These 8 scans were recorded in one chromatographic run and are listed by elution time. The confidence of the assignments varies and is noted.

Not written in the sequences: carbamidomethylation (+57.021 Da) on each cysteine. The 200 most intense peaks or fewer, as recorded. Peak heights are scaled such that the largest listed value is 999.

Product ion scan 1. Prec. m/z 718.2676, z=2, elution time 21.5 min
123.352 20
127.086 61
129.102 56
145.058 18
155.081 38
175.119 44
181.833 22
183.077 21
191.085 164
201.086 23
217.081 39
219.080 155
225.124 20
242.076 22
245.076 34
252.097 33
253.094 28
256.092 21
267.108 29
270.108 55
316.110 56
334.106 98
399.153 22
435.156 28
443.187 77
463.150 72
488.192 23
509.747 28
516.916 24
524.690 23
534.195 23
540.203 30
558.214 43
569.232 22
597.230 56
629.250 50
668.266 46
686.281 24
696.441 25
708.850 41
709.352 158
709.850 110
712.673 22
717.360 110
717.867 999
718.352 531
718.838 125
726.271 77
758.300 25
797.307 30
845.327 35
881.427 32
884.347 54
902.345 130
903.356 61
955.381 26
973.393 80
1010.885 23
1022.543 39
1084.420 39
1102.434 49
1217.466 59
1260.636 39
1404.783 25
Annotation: 155.081 = b2-CH4SO; 183.077 = EA-H2O internal; 191.085 = a2; 201.086 = EA internal; 217.081 = SE internal; 219.080 = b2; 245.076 = DE internal; 253.094 = DH internal; 267.108 = HE internal; 270.108 = b3-CH4SO; 334.106 = b3; 399.153 = b4-CH4SO; 435.156 = a4; 443.187 = y4; 463.150 = b4; 534.195 = b5; 540.203 = y5-H2O; 558.214 = y5; 629.250 = y6; 758.300 = y7; 845.327 = y8; 884.347 = y9-H2O; 902.345 = y9; 903.356 = y9 13C; 955.381 = y10-H2O; 973.393 = y10; 1084.420 = y11-H2O; 1102.434 = y11; 1217.466 = y12
Assignment: M[Oxidation]ADEAGSEADHEGT
Reliability: high, 99%
Theoretical neutral mass: 1434.5205 Da
Precursor mass error: +0.1 ppm
Intensity explained: 35%
Measured neutral mass: 1434.521 Da

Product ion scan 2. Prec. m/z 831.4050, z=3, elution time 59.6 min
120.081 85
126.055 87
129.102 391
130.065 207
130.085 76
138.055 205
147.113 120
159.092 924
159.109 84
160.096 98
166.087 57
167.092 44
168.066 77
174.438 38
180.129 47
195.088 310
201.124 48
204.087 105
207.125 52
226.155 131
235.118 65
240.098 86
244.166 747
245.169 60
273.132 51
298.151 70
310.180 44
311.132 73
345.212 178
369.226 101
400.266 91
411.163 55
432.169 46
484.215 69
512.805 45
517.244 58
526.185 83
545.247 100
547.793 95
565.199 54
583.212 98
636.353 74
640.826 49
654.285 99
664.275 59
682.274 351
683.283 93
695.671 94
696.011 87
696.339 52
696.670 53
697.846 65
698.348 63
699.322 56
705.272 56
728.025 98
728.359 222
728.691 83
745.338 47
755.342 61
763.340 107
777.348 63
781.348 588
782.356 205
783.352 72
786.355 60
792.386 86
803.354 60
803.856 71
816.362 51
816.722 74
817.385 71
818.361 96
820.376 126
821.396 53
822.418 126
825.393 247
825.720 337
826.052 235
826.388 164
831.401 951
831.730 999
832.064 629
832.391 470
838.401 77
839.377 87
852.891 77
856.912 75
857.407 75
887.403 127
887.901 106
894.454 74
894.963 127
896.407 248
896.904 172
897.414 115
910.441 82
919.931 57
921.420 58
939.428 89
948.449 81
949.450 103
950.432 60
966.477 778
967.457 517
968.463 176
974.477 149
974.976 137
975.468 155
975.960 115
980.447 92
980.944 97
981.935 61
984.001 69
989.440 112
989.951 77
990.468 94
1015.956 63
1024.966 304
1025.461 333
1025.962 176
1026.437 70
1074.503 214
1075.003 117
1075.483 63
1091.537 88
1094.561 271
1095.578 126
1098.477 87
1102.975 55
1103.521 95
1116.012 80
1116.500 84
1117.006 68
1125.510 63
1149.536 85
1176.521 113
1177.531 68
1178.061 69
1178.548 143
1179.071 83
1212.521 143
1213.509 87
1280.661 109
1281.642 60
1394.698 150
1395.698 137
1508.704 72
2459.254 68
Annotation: 129.102 = y1-H2O; 130.085 = y1-NH3; 147.113 = y1; 159.092 = immonium W; 160.096 = immonium W 13C; 226.155 = y2-H2O; 240.098 = b2; 244.166 = y2; 245.169 = y2 13C; 273.132 = b5²⁺; 311.132 = b3; 345.212 = y3; 545.247 = b5; 705.272 = b6; 728.025 = y19³⁺; 728.359 = y19³⁺ 13C; 728.691 = y19³⁺ 13C2; 803.354 = b14²⁺; 803.856 = b14²⁺ 13C; 818.361 = b7; 825.393 = precursor-H2O³⁺; 825.720 = precursor-H2O³⁺ 13C; 826.052 = precursor-H2O³⁺ 13C2; 826.388 = precursor-H2O³⁺ 13C3; 831.401 = precursor³⁺; 831.730 = precursor³⁺ 13C; 832.064 = precursor³⁺ 13C2; 852.891 = b15²⁺; 887.403 = b16-H2O²⁺; 887.901 = b16-H2O²⁺ 13C; 894.454 = y16²⁺; 894.963 = y16²⁺ 13C; 896.407 = b16²⁺; 896.904 = b16²⁺ 13C; 974.477 = y17²⁺; 974.976 = y17²⁺ 13C; 980.447 = b17-H2O²⁺; 980.944 = b17-H2O²⁺ 13C; 989.440 = b17²⁺; 1015.956 = b18-H2O²⁺; 1024.966 = b18²⁺; 1025.461 = b18²⁺ 13C; 1025.962 = b18²⁺ 13C2; 1074.503 = b19²⁺; 1075.003 = b19²⁺ 13C; 1091.537 = y19²⁺; 1116.012 = b20-H2O²⁺; 1116.500 = b20-NH3²⁺; 1117.006 = b20-NH3²⁺ 13C
Assignment: [Glu->pyro-Glu]-EQAPHCICANGRQTVSWAVTPK
Reliability: medium, 70%
Alternative assignments: something else, very low, 30%
Measured neutral mass: 2491.193 Da

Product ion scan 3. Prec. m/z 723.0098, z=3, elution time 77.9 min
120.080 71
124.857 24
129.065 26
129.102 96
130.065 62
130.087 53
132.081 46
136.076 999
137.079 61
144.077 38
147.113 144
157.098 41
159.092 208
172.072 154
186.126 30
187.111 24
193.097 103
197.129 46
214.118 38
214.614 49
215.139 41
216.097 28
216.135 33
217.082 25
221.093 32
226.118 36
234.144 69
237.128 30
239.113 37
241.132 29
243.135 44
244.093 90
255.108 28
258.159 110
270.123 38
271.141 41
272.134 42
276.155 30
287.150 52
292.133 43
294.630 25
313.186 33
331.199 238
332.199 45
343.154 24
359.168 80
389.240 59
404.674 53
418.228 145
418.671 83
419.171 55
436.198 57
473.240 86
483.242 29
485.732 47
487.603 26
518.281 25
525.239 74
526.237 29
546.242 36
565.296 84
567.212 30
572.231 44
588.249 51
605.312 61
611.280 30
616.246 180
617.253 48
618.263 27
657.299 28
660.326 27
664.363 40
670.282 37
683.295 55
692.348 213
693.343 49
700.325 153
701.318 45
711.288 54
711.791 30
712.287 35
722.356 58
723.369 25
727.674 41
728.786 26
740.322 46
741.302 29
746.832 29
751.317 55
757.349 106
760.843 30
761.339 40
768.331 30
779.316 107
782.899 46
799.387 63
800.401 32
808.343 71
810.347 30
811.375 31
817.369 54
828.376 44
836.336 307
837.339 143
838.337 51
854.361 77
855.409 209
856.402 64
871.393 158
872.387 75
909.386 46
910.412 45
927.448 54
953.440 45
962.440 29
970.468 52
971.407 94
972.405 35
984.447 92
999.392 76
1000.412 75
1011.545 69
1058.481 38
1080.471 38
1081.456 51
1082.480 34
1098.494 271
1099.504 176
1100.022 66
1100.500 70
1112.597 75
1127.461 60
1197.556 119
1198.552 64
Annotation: 129.102 = y1-H2O; 130.087 = y1-NH3; 136.076 = immonium Y; 137.079 = immonium Y 13C; 144.077 = a1; 147.113 = y1; 172.072 = b1; 271.141 = b2; 276.155 = y2; 313.186 = NVV internal; 389.240 = y3; 436.198 = b7²⁺; 485.732 = b8²⁺; 518.281 = y4; 605.312 = y5; 611.280 = b5-NH3; 692.348 = y6; 740.322 = b6-NH3; 757.349 = b6; 854.361 = b7-NH3; 855.409 = y7; 871.393 = b7; 953.440 = b8-NH3; 970.468 = b8; 984.447 = y8; 1080.471 = y9-H2O; 1081.456 = y9-NH3; 1098.494 = y9; 1099.504 = y9 13C; 1100.500 = y9 13C2; 1197.556 = y10; 1198.552 = y10 13C
Assignment: [Carbamyl]-QVKDNENVVNEYSSELEK
Reliability: fairly high, 90%
Theoretical neutral mass: 2166.0077 Da
Precursor mass error: -0.0 ppm
Intensity explained: 39%
Measured neutral mass: 2166.008 Da

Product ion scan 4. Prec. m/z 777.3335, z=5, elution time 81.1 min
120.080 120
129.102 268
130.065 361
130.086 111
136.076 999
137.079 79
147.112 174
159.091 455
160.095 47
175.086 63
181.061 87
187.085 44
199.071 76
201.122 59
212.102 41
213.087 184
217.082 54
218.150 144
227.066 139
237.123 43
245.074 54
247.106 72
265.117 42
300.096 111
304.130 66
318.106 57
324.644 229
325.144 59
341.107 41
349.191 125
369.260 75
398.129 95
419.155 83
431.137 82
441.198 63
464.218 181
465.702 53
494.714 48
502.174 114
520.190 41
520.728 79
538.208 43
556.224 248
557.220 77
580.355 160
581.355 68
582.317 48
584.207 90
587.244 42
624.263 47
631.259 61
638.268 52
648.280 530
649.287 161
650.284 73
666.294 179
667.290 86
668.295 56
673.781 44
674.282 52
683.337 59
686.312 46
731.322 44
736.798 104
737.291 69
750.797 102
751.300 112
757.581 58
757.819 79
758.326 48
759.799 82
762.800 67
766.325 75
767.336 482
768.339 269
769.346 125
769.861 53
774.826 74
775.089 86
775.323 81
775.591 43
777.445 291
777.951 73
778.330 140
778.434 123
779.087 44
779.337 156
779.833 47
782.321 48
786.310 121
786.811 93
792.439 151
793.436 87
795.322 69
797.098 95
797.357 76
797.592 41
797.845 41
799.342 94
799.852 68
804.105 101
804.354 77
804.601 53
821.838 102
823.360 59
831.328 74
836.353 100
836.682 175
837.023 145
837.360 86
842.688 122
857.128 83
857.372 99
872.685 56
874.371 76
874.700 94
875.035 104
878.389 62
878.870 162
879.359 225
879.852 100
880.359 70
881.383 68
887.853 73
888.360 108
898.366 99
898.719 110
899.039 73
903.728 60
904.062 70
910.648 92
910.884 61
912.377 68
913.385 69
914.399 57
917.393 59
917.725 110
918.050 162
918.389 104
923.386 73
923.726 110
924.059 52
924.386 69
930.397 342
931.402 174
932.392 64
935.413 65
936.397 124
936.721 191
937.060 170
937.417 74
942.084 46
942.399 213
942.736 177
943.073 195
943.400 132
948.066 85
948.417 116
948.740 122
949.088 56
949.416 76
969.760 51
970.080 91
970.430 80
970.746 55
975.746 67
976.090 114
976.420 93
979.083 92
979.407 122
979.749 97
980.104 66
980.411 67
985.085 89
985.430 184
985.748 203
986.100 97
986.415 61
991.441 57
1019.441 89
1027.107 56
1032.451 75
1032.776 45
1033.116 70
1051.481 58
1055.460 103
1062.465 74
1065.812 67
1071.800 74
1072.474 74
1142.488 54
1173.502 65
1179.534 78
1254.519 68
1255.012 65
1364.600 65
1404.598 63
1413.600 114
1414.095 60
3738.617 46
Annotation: 129.102 = y1-H2O; 130.086 = y1-NH3; 136.076 = immonium Y; 137.079 = immonium Y 13C; 147.112 = y1; 159.091 = immonium W; 160.095 = immonium W 13C; 201.122 = y2-NH3; 212.102 = NP internal; 217.082 = a2; 218.150 = y2; 227.066 = b2-H2O; 237.123 = YT-CO internal; 245.074 = b2; 247.106 = YT-H2O internal; 265.117 = YT internal; 304.130 = TW[Oxidation] internal; 318.106 = W[Oxidation]D internal; 324.644 = y5-H2O²⁺; 325.144 = y5-H2O²⁺ 13C; 341.107 = b4-H2O; 349.191 = y3; 398.129 = b5-H2O; 419.155 = TW[Oxidation]D internal; 464.218 = y4; 465.702 = y7²⁺; 520.190 = W[Oxidation]DMA internal; 520.728 = y8-H2O²⁺; 584.207 = b6-H2O; 648.280 = y5-H2O; 649.287 = y5-H2O 13C; 666.294 = y5; 750.797 = b12-H2O²⁺; 751.300 = b12-NH3²⁺; 759.799 = b12²⁺; 767.336 = y6; 768.339 = y6 13C; 769.346 = y6 13C2; 786.310 = b13-H2O²⁺; 786.811 = b13-H2O²⁺ 13C; 795.322 = b13²⁺; 821.838 = b14-H2O²⁺; 879.359 = b15-NH3²⁺; 887.853 = b15²⁺; 888.360 = b15²⁺ 13C; 913.385 = y7-NH3; 923.386 = b23³⁺; 923.726 = b23³⁺ 13C; 924.059 = b23³⁺ 13C2; 924.386 = b23³⁺ 13C3; 930.397 = y7; 931.402 = y7 13C; 936.397 = b16²⁺; 942.399 = b24³⁺; 942.736 = b24³⁺ 13C; 943.073 = b24³⁺ 13C2; 943.400 = b24³⁺ 13C3; 985.085 = b25³⁺; 1032.451 = y25³⁺; 1254.519 = b21-NH3²⁺; 1255.012 = b21-NH3²⁺ 13C; 1404.598 = b24-NH3²⁺
Assignment: EDGGGWWYNRCHAANPNGRYYWGGQYTW[Oxidation]DMAK
Reliability: low, 40%
Alternative assignments: something else, low, 60%
Measured neutral mass: 3881.631 Da

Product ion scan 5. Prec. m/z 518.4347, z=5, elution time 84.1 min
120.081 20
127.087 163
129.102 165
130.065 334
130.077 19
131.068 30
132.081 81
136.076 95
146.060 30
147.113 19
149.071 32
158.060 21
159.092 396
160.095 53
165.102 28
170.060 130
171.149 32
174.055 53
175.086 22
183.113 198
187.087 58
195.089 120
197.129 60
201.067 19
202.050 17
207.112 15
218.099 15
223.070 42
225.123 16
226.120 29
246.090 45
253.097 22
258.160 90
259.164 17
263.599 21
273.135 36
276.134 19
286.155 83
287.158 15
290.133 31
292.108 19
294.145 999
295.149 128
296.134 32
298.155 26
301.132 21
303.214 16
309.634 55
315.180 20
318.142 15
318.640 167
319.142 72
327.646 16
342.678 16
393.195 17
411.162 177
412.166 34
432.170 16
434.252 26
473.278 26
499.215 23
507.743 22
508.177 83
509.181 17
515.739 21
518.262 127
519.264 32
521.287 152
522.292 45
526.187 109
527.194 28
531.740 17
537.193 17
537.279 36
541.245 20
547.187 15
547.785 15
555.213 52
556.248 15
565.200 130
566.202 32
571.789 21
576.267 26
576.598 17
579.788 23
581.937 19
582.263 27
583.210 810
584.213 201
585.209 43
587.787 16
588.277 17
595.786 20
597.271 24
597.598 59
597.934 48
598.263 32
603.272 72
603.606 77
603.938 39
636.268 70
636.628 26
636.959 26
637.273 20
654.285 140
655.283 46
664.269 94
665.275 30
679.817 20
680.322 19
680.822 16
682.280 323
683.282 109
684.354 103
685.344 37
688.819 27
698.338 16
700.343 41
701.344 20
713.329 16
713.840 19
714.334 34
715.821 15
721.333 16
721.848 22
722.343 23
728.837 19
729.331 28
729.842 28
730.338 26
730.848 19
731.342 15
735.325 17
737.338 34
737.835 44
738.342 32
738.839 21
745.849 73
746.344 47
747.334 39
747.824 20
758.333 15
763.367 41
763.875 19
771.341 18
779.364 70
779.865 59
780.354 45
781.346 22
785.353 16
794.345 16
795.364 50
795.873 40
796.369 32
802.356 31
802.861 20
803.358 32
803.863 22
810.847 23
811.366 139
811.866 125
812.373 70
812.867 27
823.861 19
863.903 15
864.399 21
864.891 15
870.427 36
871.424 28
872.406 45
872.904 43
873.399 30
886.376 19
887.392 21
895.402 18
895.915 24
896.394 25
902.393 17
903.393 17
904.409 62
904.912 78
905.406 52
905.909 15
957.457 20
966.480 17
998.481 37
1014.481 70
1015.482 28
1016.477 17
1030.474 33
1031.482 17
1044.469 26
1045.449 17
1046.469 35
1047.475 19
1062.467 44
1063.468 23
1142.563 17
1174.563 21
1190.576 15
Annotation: 129.102 = y1-H2O; 136.076 = immonium Y; 147.113 = y1; 159.092 = immonium W; 160.095 = immonium W 13C; 195.089 = b2; 258.160 = VW-CO internal; 259.164 = VW-CO internal 13C; 263.599 = b5²⁺; 286.155 = VW internal; 287.158 = VW internal 13C; 292.108 = b6²⁺; 296.134 = b3; 303.214 = y2; 342.678 = y5²⁺; 411.162 = b4; 412.166 = b4 13C; 434.252 = y3; 507.743 = y8²⁺; 508.177 = b5-H2O; 509.181 = b5-H2O 13C; 521.287 = y4; 522.292 = y4 13C; 526.187 = b5; 527.194 = b5 13C; 541.245 = y12³⁺; 555.213 = a6; 565.200 = b6-H2O; 566.202 = b6-H2O 13C; 571.789 = y9²⁺; 583.210 = b6; 584.213 = b6 13C; 603.272 = y13³⁺; 603.606 = y13³⁺ 13C; 603.938 = y13³⁺ 13C2; 654.285 = a7; 655.283 = a7 13C; 664.269 = b7-H2O; 665.275 = b7-H2O 13C; 682.280 = b7; 683.282 = b7 13C; 684.354 = y5; 728.837 = y11-H2O²⁺; 729.331 = y11-NH3²⁺; 779.364 = y12-CH4SO²⁺; 779.865 = y12-CH4SO²⁺ 13C; 781.346 = b8; 802.356 = y12-H2O²⁺; 802.861 = y12-H2O²⁺ 13C; 803.358 = y12-H2O²⁺ 13C2; 803.863 = y12-H2O²⁺ 13C3; 811.366 = y12²⁺; 811.866 = y12²⁺ 13C; 812.373 = y12²⁺ 13C2; 870.427 = y6; 871.424 = y6 13C; 872.406 = y13-CH4SO²⁺; 872.904 = y13-CH4SO²⁺ 13C; 873.399 = y13-CH4SO²⁺ 13C2; 895.402 = y13-H2O²⁺; 904.409 = y13²⁺; 904.912 = y13²⁺ 13C; 905.406 = y13²⁺ 13C2; 905.909 = y13²⁺ 13C3; 957.457 = y7; 1014.481 = y8; 1015.482 = y8 13C; 1016.477 = y8 13C2; 1142.563 = y9
Assignment: HGTDDGVVWM[Oxidation]NW[Dioxidation]KGSWYSMRK
Reliability: low, 60%
Alternative assignments: HGTDDGVVW[Dioxidation]M[Oxidation]NWKGSWYSMRK, very low, 25%; something else, very low, 15%
The peaks do not settle the modification site.
Measured neutral mass: 2587.137 Da

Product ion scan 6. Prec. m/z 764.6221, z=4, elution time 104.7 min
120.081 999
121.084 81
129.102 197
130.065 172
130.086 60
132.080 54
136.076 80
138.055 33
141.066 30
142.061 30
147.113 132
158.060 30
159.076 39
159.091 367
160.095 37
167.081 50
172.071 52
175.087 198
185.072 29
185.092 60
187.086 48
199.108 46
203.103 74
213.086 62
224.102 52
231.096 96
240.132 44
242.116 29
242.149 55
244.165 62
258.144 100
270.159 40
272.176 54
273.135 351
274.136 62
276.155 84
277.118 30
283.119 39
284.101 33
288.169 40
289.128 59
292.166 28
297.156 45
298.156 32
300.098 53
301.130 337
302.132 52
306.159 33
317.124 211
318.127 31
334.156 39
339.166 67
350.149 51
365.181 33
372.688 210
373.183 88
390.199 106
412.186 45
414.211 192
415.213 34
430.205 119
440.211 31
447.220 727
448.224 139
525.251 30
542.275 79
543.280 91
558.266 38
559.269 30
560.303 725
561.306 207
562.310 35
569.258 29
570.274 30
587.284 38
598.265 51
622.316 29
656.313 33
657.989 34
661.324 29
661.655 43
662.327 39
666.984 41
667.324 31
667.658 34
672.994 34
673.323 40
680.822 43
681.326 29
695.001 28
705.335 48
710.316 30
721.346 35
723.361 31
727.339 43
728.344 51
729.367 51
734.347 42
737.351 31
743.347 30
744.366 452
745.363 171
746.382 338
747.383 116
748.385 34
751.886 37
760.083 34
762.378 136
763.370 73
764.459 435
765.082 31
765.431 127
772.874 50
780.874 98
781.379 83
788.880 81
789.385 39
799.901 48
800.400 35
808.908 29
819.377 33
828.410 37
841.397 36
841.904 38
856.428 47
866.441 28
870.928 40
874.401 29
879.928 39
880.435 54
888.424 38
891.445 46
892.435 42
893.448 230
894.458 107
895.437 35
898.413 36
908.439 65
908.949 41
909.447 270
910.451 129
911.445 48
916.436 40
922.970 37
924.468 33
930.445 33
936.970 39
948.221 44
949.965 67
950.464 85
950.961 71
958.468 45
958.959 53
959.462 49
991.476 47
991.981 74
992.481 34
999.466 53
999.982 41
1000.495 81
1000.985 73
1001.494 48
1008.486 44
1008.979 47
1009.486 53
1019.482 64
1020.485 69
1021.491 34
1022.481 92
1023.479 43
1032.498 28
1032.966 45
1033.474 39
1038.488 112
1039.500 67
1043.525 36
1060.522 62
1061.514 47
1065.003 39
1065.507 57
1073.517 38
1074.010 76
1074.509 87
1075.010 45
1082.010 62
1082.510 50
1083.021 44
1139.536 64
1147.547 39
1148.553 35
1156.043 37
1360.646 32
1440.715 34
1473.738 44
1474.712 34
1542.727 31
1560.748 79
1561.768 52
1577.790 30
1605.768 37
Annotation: 120.081 = immonium F; 121.084 = immonium F 13C; 129.102 = y1-H2O; 130.086 = y1-NH3; 136.076 = immonium Y; 141.066 = TG-H2O internal; 147.113 = y1; 159.076 = TG internal; 159.091 = immonium W; 160.095 = immonium W 13C; 167.081 = SP-H2O internal; 172.071 = GN internal; 185.092 = SP internal; 187.086 = y3-NH3²⁺; 199.108 = PT internal; 203.103 = TT internal; 213.086 = TE-H2O internal; 231.096 = TE internal; 242.149 = IQ internal; 258.144 = y2-H2O; 273.135 = a2; 274.136 = a2 13C; 276.155 = y2; 277.118 = EF internal; 283.119 = b2-H2O; 284.101 = b2-NH3; 292.166 = YK internal; 301.130 = b2; 302.132 = b2 13C; 350.149 = FW[Oxidation] internal; 372.688 = y6-H2O²⁺; 373.183 = y6-NH3²⁺; 390.199 = y3; 414.211 = b3; 415.213 = b3 13C; 447.220 = y4; 448.224 = y4 13C; 525.251 = b4-NH3; 542.275 = b4; 543.280 = y5-NH3; 560.303 = y5; 561.306 = y5 13C; 562.310 = y5 13C2; 570.274 = y9²⁺; 680.822 = b11²⁺; 681.326 = b11²⁺ 13C; 705.335 = b5; 744.366 = y6-H2O; 745.363 = y6-H2O 13C; 762.378 = y6; 870.928 = b15-H2O²⁺; 879.928 = b15²⁺; 880.435 = b15²⁺ 13C; 908.439 = b16²⁺; 908.949 = b16²⁺ 13C; 909.447 = y7; 910.451 = y7 13C; 949.965 = b17-H2O²⁺; 950.464 = b17-H2O²⁺ 13C; 950.961 = b17-H2O²⁺ 13C2; 1000.495 = b18-H2O²⁺; 1020.485 = y8-H2O; 1021.491 = y8-H2O 13C; 1038.488 = y8; 1039.500 = y8 13C; 1065.003 = b19-H2O²⁺; 1065.507 = b19-NH3²⁺; 1074.010 = b19²⁺; 1074.509 = b19²⁺ 13C; 1075.010 = b19²⁺ 13C2; 1139.536 = y9; 1147.547 = b20²⁺; 1360.646 = b11; 1473.738 = b12; 1560.748 = b13
Assignment: NWIQYKEGFGHLSPTGTTEFW[Oxidation]LGNEK
Reliability: medium, 75%
Alternative assignments: something else, very low, 25%
Measured neutral mass: 3054.459 Da

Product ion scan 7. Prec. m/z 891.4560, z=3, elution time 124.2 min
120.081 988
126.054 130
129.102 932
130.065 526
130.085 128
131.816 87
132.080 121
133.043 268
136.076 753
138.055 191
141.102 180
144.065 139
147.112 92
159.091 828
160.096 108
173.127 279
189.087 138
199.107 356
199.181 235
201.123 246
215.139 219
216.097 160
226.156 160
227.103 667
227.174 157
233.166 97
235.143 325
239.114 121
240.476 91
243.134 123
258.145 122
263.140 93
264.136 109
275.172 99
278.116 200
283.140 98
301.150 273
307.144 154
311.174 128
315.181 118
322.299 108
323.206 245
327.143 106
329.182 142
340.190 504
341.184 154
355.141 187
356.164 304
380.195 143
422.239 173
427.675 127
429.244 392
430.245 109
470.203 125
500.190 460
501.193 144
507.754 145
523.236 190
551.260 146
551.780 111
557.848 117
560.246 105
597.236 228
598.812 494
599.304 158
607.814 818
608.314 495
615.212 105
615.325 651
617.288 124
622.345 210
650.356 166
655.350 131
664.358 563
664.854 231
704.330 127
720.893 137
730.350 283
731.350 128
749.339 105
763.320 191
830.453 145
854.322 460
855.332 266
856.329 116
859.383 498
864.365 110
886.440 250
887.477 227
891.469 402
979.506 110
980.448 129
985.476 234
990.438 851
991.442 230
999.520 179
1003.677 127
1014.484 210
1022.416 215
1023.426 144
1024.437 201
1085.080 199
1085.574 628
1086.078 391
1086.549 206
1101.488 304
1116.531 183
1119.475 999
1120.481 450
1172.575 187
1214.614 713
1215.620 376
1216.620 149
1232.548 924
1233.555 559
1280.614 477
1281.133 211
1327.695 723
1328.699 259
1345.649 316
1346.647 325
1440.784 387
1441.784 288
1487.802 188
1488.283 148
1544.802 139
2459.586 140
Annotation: 129.102 = y1-H2O; 130.085 = y1-NH3; 147.112 = y1; 159.091 = immonium W; 160.096 = immonium W 13C; 173.127 = a2; 199.107 = PT internal; 199.181 = LL-CO internal; 201.123 = b2; 215.139 = LT internal; 216.097 = SQ internal; 227.103 = y2-NH3; 227.174 = LL internal; 243.134 = EL internal; 283.140 = y3-H2O; 301.150 = y3; 311.174 = b3-H2O; 315.181 = WK internal; 329.182 = b3; 429.244 = y4; 430.245 = y4 13C; 560.246 = y9²⁺; 598.812 = b11-H2O²⁺; 599.304 = b11-NH3²⁺; 607.814 = b11²⁺; 608.314 = b11²⁺ 13C; 615.325 = y5; 655.350 = b12-H2O²⁺; 664.358 = b12²⁺; 664.854 = b12²⁺ 13C; 720.893 = b13²⁺; 730.350 = y6; 731.350 = y6 13C; 830.453 = b7; 859.383 = y7; 887.477 = b8; 990.438 = y8; 991.442 = y8 13C; 1085.574 = b10; 1119.475 = y9; 1120.481 = y9 13C; 1172.575 = y20²⁺; 1214.614 = b11; 1215.620 = b11 13C; 1216.620 = b11 13C2; 1232.548 = y10; 1233.555 = y10 13C; 1327.695 = b12; 1328.699 = b12 13C; 1345.649 = y11; 1346.647 = y11 13C; 1440.784 = b13; 1441.784 = b13 13C
Assignment: ISQLTRMGPTELLIEMEDWKGD[Dehydrated]K
Reliability: fairly high, 85%
Alternative assignments: something else, very low, 15%
Theoretical neutral mass: 2671.3350 Da
Precursor mass error: +4.2 ppm
Intensity explained: 55%
Measured neutral mass: 2671.346 Da

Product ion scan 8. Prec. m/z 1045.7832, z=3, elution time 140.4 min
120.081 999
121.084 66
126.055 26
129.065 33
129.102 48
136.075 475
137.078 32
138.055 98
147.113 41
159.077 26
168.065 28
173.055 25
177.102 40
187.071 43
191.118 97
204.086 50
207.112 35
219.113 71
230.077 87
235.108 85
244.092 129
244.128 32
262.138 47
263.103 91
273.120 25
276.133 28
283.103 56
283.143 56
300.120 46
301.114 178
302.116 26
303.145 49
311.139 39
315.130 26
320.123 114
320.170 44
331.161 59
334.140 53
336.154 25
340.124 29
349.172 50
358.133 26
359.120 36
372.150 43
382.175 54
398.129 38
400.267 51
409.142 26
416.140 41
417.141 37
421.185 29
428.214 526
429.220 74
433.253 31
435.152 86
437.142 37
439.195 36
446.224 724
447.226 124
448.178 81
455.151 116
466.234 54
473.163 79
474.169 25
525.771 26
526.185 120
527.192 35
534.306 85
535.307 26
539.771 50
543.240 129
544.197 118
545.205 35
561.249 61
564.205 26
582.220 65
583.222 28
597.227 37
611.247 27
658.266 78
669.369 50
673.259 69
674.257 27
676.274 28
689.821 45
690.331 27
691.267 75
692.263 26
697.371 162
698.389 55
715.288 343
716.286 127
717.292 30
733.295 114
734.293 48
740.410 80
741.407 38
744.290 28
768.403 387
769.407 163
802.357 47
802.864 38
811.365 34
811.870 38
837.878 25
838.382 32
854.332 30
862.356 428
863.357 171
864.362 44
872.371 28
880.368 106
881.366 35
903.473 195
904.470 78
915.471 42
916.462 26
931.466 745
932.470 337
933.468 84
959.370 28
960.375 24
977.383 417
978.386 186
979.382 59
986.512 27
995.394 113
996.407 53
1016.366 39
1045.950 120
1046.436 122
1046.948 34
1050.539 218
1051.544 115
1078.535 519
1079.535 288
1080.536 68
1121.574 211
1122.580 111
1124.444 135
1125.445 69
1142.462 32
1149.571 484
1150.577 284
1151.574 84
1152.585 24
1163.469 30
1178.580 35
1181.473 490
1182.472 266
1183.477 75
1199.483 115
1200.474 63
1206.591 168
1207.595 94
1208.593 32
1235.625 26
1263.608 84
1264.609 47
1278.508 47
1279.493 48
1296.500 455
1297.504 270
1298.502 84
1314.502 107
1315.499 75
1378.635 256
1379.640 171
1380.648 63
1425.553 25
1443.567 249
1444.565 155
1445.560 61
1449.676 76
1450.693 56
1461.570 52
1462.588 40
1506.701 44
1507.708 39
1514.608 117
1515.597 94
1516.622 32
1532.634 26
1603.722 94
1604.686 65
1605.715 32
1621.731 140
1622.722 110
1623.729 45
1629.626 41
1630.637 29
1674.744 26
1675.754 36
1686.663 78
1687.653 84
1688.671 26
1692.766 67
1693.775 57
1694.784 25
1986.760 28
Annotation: nothing assigned
Assignment: no confident match
Measured neutral mass: 3134.328 Da

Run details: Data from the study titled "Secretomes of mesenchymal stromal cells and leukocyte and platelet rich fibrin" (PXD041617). Source species: Homo sapiens. Recorded for this sample: material: L-PRF conditioned medium; extract: conditioned medium, 3 kDa ultrafiltration. Digested with trypsin. The peptide ions were fragmented by HCD; the mass spectrometer was LTQ Orbitrap Elite.